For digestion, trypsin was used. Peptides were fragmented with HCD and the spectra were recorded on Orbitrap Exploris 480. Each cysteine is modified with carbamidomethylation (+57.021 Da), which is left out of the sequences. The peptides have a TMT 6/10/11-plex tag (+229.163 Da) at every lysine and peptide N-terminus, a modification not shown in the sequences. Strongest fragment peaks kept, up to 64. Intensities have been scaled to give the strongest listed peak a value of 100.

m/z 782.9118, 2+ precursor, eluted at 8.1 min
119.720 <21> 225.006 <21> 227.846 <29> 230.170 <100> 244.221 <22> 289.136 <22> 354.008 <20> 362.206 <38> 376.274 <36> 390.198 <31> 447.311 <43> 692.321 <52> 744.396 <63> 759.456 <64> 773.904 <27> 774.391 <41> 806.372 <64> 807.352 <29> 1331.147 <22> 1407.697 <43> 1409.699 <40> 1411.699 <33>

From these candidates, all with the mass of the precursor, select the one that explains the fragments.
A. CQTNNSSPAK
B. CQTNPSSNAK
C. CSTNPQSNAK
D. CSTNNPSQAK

(D)

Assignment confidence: 99%
Annotation:
cleaved tag	230.170
a1	362.206
y1	376.274
b1	390.198
y2	447.311
b4	692.321
y5	759.456
precursor-H2O++	773.904
precursor-NH3++	774.391
b5	806.372